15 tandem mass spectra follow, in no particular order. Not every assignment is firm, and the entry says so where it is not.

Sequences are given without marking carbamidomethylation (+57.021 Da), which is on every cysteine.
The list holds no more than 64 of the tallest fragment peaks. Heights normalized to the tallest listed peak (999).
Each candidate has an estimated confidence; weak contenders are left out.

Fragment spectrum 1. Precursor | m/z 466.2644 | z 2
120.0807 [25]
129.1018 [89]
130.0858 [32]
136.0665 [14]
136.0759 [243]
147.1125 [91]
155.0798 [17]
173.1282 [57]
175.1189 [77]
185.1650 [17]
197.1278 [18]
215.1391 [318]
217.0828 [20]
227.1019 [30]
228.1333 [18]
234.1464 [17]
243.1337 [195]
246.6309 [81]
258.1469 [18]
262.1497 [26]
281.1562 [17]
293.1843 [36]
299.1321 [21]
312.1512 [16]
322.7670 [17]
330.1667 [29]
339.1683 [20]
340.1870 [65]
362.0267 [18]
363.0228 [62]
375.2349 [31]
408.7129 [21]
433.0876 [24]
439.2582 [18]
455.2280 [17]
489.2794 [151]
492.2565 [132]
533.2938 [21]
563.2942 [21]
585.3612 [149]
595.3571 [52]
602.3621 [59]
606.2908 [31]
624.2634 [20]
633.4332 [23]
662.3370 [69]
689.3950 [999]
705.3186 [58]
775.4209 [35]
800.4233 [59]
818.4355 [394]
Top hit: LESLNLSR
Confidence in the match: almost certain
Mods: none
Monoisotopic mass: 930.5134 Da
Neutral mass: 930.514 Da
Marked peaks: y1 = 175.1189 | y2 = 262.1497 | y3 = 375.2349 | y4 = 489.2794 | y5 = 602.3621 | y6 = 689.3950 | y7 = 818.4355 | b2 = 243.1337 | b3 = 330.1667 | y7-H2O = 800.4233 | a2 = 215.1391 | internal ES = 217.0828 | internal LN = 228.1333

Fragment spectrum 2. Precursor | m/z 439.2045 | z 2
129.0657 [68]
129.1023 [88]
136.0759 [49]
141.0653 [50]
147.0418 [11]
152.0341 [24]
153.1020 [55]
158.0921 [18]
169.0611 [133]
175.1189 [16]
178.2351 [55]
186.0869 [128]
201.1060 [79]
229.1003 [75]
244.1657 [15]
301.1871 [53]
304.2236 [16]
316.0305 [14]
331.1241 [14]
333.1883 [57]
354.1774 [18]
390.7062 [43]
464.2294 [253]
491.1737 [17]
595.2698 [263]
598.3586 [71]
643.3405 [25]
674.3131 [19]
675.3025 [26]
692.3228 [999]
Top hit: GQPMMTGR
Confidence in the match: highly likely
Mods: none
Monoisotopic mass: 876.3946 Da
Neutral mass: 876.394 Da
Marked peaks: y1 = 175.1189 | y3 = 333.1883 | y4 = 464.2294 | y5 = 595.2698 | y6 = 692.3228 | b2 = 186.0869 | y6-H2O = 674.3131 | y6-NH3 = 675.3025 | b2-NH3 = 169.0611 | a2 = 158.0921 | internal PM-CO = 201.1060 | internal PM = 229.1003

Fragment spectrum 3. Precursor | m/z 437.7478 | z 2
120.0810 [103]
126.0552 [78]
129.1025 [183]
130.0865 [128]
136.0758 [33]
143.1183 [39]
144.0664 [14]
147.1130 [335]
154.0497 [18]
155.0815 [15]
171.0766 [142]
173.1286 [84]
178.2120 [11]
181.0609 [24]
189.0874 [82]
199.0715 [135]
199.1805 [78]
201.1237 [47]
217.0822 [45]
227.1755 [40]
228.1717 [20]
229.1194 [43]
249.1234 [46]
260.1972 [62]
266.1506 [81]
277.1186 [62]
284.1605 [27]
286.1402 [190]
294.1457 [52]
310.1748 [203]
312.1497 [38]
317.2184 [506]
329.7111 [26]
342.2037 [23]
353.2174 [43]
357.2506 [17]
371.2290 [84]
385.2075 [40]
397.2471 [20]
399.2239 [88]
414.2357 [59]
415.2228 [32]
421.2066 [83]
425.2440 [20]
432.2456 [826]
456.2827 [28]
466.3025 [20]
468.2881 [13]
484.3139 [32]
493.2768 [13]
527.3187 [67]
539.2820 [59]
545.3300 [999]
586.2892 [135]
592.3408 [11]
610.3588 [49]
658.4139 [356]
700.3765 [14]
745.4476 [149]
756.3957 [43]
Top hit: ESLLDGIK
Confidence in the match: almost certain
Mods: none
Monoisotopic mass: 873.4807 Da
Neutral mass: 873.481 Da
Marked peaks: y1 = 147.1130 | y2 = 260.1972 | y3 = 317.2184 | y4 = 432.2456 | y5 = 545.3300 | y6 = 658.4139 | y6++ = 329.7111 | y7 = 745.4476 | b2 = 217.0822 | y1-H2O = 129.1025 | y1-NH3 = 130.0865 | y4-H2O = 414.2357 | y4-NH3 = 415.2228 | y5-H2O = 527.3187 | b2-H2O = 199.0715 | b4-H2O = 425.2440 | a2 = 189.0874 | internal SL-CO = 173.1286 | internal LL-CO = 199.1805 | internal SL = 201.1237 | internal LL = 227.1755 | internal LD = 229.1194 | internal LDG = 286.1402 | internal LLD = 342.2037 | internal LLDG = 399.2239

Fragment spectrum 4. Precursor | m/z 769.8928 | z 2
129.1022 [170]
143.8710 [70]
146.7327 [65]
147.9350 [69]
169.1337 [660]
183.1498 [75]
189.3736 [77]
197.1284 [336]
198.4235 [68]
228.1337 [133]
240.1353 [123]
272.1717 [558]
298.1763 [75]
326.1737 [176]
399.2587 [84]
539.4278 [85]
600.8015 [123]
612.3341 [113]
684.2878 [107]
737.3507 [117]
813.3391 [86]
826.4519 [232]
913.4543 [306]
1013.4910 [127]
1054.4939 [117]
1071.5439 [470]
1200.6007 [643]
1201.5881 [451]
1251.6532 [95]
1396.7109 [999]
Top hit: AAPVEGGMGMHLLQK
Confidence in the match: highly likely
Mods: none
Monoisotopic mass: 1537.7745 Da
Neutral mass: 1537.771 Da
Marked peaks: y7 = 826.4519 | y10 = 1071.5439 | y11 = 1200.6007 | y11++ = 600.8015 | y13 = 1396.7109 | b3 = 240.1353 | y1-H2O = 129.1022 | internal PVE = 326.1737

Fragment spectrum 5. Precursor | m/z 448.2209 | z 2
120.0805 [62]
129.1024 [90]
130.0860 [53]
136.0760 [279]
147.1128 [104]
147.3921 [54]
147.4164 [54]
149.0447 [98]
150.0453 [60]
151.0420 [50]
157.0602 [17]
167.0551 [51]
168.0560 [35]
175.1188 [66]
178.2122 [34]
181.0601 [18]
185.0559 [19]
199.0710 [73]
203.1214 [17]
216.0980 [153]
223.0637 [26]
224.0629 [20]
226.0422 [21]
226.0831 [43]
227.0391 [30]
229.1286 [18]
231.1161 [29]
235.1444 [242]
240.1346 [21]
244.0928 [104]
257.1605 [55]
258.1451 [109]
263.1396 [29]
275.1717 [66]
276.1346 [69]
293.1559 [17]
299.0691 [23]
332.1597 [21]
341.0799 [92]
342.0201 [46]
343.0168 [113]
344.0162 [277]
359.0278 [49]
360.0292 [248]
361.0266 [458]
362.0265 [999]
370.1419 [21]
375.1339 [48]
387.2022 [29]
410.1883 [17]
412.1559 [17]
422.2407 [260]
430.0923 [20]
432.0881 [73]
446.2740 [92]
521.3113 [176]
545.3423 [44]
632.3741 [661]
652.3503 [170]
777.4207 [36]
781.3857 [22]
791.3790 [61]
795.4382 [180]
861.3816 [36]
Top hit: NEMVFQK
Confidence in the match: highly likely
Mods: none
Monoisotopic mass: 894.4269 Da
Neutral mass: 894.427 Da
Marked peaks: y1 = 147.1128 | y2 = 275.1717 | y3 = 422.2407 | y4 = 521.3113 | y5 = 652.3503 | y6 = 781.3857 | b2 = 244.0928 | b3 = 375.1339 | y1-H2O = 129.1024 | y1-NH3 = 130.0860 | y2-H2O = 257.1605 | y2-NH3 = 258.1451 | b2-H2O = 226.0831 | a2 = 216.0980 | immonium F = 120.0805

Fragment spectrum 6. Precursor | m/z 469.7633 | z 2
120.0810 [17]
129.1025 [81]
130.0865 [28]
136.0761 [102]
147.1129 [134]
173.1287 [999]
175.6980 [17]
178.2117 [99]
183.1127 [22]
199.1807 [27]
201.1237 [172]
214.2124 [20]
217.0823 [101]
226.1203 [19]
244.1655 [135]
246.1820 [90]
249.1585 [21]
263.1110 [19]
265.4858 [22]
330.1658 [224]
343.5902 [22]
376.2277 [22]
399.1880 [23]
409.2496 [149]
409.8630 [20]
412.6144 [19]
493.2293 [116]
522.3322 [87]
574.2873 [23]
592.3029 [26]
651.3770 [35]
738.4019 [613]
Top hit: SLSEIYVK
Confidence in the match: almost certain
Mods: none
Monoisotopic mass: 937.5120 Da
Neutral mass: 937.512 Da
Marked peaks: y1 = 147.1129 | y2 = 246.1820 | y3 = 409.2496 | y4 = 522.3322 | y5 = 651.3770 | y6 = 738.4019 | b2 = 201.1237 | y1-H2O = 129.1025 | y1-NH3 = 130.0865 | b2-H2O = 183.1127 | b4-H2O = 399.1880 | a2 = 173.1287 | internal SE = 217.0823 | internal LSE = 330.1658 | internal SEIY = 493.2293 | immonium Y = 136.0761

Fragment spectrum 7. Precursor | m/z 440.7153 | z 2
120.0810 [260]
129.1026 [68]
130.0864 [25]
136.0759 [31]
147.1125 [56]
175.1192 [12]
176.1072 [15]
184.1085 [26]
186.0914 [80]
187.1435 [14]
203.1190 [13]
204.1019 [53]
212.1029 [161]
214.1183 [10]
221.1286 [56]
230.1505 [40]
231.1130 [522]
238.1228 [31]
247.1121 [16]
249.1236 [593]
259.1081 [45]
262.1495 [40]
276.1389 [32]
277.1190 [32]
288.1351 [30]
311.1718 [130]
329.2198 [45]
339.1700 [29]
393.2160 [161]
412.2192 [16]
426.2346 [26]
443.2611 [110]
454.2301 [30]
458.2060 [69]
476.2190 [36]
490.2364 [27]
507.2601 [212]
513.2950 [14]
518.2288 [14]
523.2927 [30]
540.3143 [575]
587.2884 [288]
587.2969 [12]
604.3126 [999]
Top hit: EFPNVM[Oxidation]K
Confidence in the match: highly likely
Mods: oxidation on M6
Monoisotopic mass: 879.4160 Da
Neutral mass: 879.416 Da
Marked peaks: y1 = 147.1125 | y3 = 393.2160 | y4 = 507.2601 | y5 = 604.3126 | b2 = 277.1190 | b5 = 587.2884 | y1-H2O = 129.1026 | y1-NH3 = 130.0864 | y2-CH4SO = 230.1505 | y2-H2O = 276.1389 | y3-CH4SO = 329.2198 | y4-CH4SO = 443.2611 | y4-NH3 = 490.2364 | y5-CH4SO = 540.3143 | b2-H2O = 259.1081 | a2 = 249.1236 | internal PN-CO = 184.1085 | internal PN = 212.1029 | internal NV = 214.1183 | internal VM[Oxidation] = 247.1121 | internal PNV = 311.1718 | internal PNVM[Oxidation] = 458.2060 | immonium F = 120.0810

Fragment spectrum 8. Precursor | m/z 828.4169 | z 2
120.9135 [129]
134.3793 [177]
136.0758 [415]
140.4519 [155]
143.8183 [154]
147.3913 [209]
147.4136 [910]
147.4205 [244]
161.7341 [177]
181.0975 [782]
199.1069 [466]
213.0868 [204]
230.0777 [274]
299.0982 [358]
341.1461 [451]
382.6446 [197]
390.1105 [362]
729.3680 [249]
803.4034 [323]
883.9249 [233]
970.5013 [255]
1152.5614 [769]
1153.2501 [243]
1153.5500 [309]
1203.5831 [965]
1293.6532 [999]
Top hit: unknown
Neutral mass: 1654.819 Da

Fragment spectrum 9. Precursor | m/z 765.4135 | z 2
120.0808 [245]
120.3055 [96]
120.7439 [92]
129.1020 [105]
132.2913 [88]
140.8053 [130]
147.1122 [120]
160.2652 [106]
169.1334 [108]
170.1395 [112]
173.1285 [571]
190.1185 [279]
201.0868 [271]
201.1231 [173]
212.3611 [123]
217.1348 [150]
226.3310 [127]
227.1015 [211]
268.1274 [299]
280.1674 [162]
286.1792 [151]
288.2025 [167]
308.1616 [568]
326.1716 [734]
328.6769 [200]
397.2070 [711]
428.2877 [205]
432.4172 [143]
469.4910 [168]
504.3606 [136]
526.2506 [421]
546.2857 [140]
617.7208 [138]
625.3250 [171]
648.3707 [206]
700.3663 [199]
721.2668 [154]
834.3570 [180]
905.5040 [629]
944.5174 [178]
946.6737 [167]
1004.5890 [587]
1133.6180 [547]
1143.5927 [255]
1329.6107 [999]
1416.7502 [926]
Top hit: none found
Neutral mass: 1528.812 Da

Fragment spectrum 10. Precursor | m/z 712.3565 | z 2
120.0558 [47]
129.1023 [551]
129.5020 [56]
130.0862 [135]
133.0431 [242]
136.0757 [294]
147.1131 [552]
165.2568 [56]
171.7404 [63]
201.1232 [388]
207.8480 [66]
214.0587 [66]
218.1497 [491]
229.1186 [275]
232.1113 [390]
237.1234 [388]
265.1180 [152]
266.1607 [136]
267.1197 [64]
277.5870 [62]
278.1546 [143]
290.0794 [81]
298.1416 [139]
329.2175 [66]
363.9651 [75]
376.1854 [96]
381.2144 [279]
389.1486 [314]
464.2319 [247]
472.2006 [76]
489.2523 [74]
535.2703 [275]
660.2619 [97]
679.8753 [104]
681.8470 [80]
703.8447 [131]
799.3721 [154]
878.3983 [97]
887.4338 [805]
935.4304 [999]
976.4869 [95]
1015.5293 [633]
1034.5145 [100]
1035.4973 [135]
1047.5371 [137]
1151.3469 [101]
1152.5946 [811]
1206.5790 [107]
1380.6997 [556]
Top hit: unassigned
Neutral mass: 1422.698 Da

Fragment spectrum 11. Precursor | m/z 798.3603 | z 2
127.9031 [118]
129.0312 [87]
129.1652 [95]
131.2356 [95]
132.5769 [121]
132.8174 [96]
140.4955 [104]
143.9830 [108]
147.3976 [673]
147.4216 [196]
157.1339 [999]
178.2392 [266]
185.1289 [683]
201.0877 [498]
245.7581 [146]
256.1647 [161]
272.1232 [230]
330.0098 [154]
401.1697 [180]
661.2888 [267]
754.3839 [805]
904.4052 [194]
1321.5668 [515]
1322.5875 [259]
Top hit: no reliable match
Neutral mass: 1594.706 Da

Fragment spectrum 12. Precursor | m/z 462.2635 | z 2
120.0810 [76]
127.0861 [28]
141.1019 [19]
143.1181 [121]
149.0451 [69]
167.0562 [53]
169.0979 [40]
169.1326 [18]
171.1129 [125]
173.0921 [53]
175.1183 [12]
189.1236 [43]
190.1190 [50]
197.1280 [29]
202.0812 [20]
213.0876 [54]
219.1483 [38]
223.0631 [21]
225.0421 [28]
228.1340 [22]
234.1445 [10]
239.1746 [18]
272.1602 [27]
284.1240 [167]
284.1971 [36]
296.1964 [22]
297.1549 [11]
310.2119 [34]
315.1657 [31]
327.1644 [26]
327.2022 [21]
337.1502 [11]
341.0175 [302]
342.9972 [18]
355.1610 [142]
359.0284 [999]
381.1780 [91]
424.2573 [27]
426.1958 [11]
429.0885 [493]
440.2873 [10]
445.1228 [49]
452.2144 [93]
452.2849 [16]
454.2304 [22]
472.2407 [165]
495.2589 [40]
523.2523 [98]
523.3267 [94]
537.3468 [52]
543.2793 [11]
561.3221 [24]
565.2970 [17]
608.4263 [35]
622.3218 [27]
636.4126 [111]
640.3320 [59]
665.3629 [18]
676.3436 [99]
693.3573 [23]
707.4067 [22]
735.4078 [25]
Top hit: GLLPAPDAAV
Confidence in the match: highly likely
Mods: none
Monoisotopic mass: 922.5124 Da
Neutral mass: 922.512 Da
Marked peaks: y2 = 189.1236 | y5 = 472.2407 | y6 = 543.2793 | y7 = 640.3320 | b2 = 171.1129 | b3 = 284.1971 | b5 = 452.2849 | b8 = 735.4078 | y5-H2O = 454.2304 | y7-H2O = 622.3218 | a2 = 143.1181 | a8 = 707.4067

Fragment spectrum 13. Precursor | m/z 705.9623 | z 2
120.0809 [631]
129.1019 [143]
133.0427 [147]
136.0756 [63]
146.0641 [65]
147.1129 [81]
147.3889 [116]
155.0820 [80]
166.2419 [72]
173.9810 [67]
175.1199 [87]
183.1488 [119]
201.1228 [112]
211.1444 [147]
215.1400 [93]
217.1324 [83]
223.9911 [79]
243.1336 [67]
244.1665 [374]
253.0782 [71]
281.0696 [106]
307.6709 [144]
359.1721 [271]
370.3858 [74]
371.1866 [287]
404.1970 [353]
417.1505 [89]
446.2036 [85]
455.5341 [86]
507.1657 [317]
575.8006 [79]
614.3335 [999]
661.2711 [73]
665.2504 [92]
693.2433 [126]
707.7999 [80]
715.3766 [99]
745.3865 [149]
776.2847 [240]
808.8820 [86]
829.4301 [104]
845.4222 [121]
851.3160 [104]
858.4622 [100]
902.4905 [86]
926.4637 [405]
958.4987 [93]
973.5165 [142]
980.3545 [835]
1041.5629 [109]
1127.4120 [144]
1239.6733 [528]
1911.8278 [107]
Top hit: no peptide assigned
Neutral mass: 1409.910 Da

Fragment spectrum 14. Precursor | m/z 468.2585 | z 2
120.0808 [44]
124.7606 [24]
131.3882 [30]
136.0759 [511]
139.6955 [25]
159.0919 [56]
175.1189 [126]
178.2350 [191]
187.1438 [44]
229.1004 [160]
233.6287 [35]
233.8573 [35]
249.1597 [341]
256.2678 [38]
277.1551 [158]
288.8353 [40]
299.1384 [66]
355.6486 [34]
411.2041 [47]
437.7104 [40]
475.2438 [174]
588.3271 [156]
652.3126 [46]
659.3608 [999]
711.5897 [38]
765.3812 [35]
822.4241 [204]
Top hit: LYALWNR
Confidence in the match: highly likely
Mods: none
Monoisotopic mass: 934.5025 Da
Neutral mass: 934.502 Da
Marked peaks: y1 = 175.1189 | y3 = 475.2438 | y4 = 588.3271 | y5 = 659.3608 | y6 = 822.4241 | b2 = 277.1551 | a2 = 249.1597 | immonium Y = 136.0759 | immonium W = 159.0919

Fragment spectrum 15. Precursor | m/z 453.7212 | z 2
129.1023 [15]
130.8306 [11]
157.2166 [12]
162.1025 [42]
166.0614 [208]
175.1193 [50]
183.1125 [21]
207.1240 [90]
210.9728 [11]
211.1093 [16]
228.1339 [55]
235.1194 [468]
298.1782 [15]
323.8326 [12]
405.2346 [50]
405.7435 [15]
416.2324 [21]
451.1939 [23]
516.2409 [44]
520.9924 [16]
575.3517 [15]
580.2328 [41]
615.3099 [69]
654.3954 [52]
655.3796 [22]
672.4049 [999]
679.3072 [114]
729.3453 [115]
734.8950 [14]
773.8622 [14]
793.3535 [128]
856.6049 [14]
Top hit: INVEM[Oxidation]ER
Confidence in the match: highly likely
Mods: oxidation on M5
Monoisotopic mass: 905.4277 Da
Neutral mass: 905.428 Da
Marked peaks: y1 = 175.1193 | y3 = 451.1939 | y4 = 580.2328 | y5 = 679.3072 | y6 = 793.3535 | b2 = 228.1339 | y4-CH4SO = 516.2409 | y5-CH4SO = 615.3099 | b2-NH3 = 211.1093

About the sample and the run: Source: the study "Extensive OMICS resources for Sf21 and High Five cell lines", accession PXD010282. The study's record names Spodoptera frugiperda and Trichoplusia ni. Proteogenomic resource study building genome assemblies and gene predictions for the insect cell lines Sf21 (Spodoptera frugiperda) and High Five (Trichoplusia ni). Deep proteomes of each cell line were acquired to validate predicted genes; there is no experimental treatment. Proteins were subjected to digestion with trypsin. These are deconvoluted peaks, so an ion of higher charge, the precursor included, can appear at its 1+ m/z.